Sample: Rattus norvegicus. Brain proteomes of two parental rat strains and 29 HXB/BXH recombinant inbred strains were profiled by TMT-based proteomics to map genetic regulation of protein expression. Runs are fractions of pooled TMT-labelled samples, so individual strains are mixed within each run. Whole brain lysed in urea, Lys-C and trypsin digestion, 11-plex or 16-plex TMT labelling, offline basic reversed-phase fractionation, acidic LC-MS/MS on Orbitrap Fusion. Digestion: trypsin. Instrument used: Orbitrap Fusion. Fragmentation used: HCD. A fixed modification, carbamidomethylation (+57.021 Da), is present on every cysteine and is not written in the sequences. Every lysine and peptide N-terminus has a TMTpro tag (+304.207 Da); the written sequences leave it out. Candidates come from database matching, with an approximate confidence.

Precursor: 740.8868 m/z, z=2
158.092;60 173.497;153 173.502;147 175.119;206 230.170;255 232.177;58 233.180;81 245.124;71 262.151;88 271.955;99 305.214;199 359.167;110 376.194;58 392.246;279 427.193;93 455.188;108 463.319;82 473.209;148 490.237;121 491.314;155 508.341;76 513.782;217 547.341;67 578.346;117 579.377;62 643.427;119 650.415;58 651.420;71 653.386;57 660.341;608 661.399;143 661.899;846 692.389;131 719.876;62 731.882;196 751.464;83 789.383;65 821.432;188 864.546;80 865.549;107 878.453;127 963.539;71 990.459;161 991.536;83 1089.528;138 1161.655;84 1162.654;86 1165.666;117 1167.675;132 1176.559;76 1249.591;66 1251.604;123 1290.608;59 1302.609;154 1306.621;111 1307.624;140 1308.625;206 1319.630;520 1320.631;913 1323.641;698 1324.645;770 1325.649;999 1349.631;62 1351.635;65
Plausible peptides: {"SVSNEGLNNSR": "99%"}
Elemental formula: C53[13C]7H102N18[15N]2O23
Theoretical neutral mass: 1479.7602 Da
Error: -0.8 ppm
Share of listed intensity explained: 29%
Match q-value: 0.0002
Protein match: Calmodulin-regulated spectrin-associated protein 2 (Camsap2, D4AEC2)
Peak assignments: 175.119 y1; 262.151 y2; 376.194 y3; 490.237 y4; 660.341 y6; 789.383 y7; 990.459 y9; 1089.528 y10; 392.246 b1; 491.314 b2; 578.346 b3; 692.389 b4; 821.432 b5; 878.453 b6; 991.536 b7; 158.092 y1-NH3; 245.124 y2-NH3; 359.167 y3-NH3; 473.209 y4-NH3; 463.319 a2; 963.539 a7; 731.882 prec-H2O^2; 305.214 cleaved tag